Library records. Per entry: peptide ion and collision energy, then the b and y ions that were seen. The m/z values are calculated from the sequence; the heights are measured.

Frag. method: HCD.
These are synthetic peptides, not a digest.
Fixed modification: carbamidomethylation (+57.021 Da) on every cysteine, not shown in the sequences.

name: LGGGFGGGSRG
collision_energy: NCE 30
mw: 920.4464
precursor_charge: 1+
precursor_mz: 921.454
mzs: [232.140,285.156,319.172,433.215,490.237,546.267,637.305,690.321,694.327,751.348,846.422]
intensities: [85,146,122,159,207,110,146,183,122,256,1000]
assignment: ["y(2)","b(4)","y(3)","y(5)","y(6)","b(7)","y(7)","b(9)","y(8)","y(9)","b(10)"]

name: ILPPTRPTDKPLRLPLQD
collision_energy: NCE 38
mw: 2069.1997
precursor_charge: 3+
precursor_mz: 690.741
mzs: [134.045,227.175,262.103,375.187,472.240,476.285,540.332,585.324,696.896,741.425,743.449,774.946,825.470,854.509,873.997,922.523,951.562,979.065,1079.657,1194.684,1392.785]
intensities: [140,230,110,20,100,40,20,50,20,40,110,20,60,40,810,1000,250,30,390,20,100]
assignment: ["y(1)","b(2)","y(2)","y(3)","y(4)","y(8)++","y(9)++","y(5)","y(12)++","y(6)","b(13)++","y(13)++","y(14)++","y(7)","y(15)++","y(16)++","y(8)","y(17)++","y(9)","y(10)","y(12)"]

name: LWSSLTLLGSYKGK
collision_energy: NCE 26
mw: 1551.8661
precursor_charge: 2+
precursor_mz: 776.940
mzs: [147.113,204.134,300.171,332.229,387.203,474.235,495.293,582.325,583.843,587.319,627.359,639.346,688.366,720.398,752.430,801.451,865.514,914.535,966.562,1079.646,1166.678,1253.710,1406.768]
intensities: [80,160,550,80,100,50,70,90,30,80,270,490,60,290,400,60,250,60,620,150,280,1000,20]
assignment: ["y(1)","y(2)","b(2)","y(3)","b(3)","b(4)","y(4)","y(5)","y(11)++","b(5)","y(12)++","y(6)","b(6)","y(13)++","y(7)","b(7)","y(8)","b(8)","y(9)","y(10)","y(11)","y(12)","b(13)"]

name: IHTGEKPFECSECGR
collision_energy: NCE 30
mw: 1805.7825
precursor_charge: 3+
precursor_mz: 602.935
mzs: [175.119,232.140,251.150,352.198,384.642,392.171,520.264,521.214,571.224,608.246,635.271,728.303,768.276,778.827,847.357,897.319,1044.387,1141.440]
intensities: [10,10,590,80,20,50,10,30,120,120,140,190,150,1000,40,110,50,410]
assignment: ["y(1)","y(2)","b(2)","b(3)","y(6)++","y(3)","b(9)++","y(4)","y(9)++","y(5)","y(10)++","y(12)++","y(6)","y(13)++","y(14)++","y(7)","y(8)","y(9)"]

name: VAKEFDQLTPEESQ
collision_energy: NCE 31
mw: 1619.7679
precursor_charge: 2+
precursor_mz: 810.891
mzs: [147.076,171.113,234.108,299.208,363.151,428.250,492.194,575.319,589.246,690.294,803.378,818.404,931.488,1032.536,1258.631,1387.674,1450.670,1474.706]
intensities: [320,10,360,20,80,70,30,50,1000,210,20,60,150,410,60,50,20,30]
assignment: ["y(1)","b(2)","y(2)","b(3)","y(3)","b(4)","y(4)","b(5)","y(5)","y(6)","y(7)","b(7)","b(8)","b(9)","b(11)","b(12)","y(12)","b(13)"]

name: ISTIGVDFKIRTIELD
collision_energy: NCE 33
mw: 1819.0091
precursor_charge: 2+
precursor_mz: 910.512
mzs: [134.045,201.123,302.171,472.277,625.343,674.877,703.388,746.404,759.930,787.451,810.454,843.993,853.970,859.488,987.583,1134.652,1249.679,1348.747,1405.769,1518.853]
intensities: [70,123,193,105,70,88,298,316,281,298,298,70,421,298,246,684,790,316,1000,158]
assignment: ["y(1)","b(2)","b(3)","b(5)","y(10)++","y(11)++","y(12)++","y(6)","y(13)++","b(14)++","y(14)++","b(15)++","y(15)++","y(7)","y(8)","y(9)","y(10)","y(11)","y(12)","y(13)"]

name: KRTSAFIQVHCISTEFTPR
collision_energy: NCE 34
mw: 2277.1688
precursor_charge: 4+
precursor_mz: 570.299
mzs: [175.119,187.113,260.648,272.172,346.198,373.219,402.740,443.568,466.769,520.288,544.320,584.833,624.296,649.330,664.848,691.389,721.390,750.378,764.906,804.473,837.410,879.951,932.531,950.494,1031.600,1110.525]
intensities: [670,30,40,520,120,380,90,180,130,1000,160,330,130,500,400,360,180,320,100,100,240,100,60,80,100,70]
assignment: ["y(1)","y(3)++","y(4)++","y(2)","b(6)++","y(3)","b(7)++","b(11)+++","b(8)++","y(4)","b(5)","b(10)++","y(10)++","y(5)","b(11)++","b(6)","b(12)++","y(6)","b(13)++","b(7)","y(7)","b(15)++","b(8)","y(8)","b(9)","y(9)"]

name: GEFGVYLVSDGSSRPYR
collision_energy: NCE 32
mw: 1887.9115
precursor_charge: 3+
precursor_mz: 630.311
mzs: [175.119,187.071,334.140,391.161,411.714,435.235,469.228,490.230,512.744,562.278,618.820,700.352,749.886,778.397,822.422,851.931,1024.481]
intensities: [70,150,30,70,350,60,20,20,130,300,330,1000,180,490,50,310,20]
assignment: ["y(1)","b(2)","b(3)","b(4)","y(7)++","y(3)","y(8)++","b(5)","y(9)++","y(10)++","y(11)++","y(12)++","y(13)++","y(14)++","y(7)","y(15)++","y(9)"]

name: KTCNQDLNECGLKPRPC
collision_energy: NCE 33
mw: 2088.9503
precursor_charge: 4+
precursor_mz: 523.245
mzs: [179.048,230.150,252.615,276.101,316.645,329.179,374.158,390.181,414.231,432.202,494.247,504.223,521.241,529.255,558.768,615.790,632.282,657.350,672.332,729.845,747.309,770.434,827.456,987.486,1116.529,1230.572]
intensities: [1000,88,50,275,38,25,62,100,50,50,275,125,300,913,263,926,75,237,350,163,363,50,163,113,38,38]
assignment: ["y(1)","b(2)","b(4)++","y(2)","b(5)++","y(5)++","b(6)++","b(3)","y(7)++","y(3)","y(8)++","b(4)","b(13)+++","y(4)","y(9)++","y(10)++","b(5)","y(5)","y(11)++","y(12)++","b(6)","y(6)","y(7)","y(8)","y(9)","y(10)"]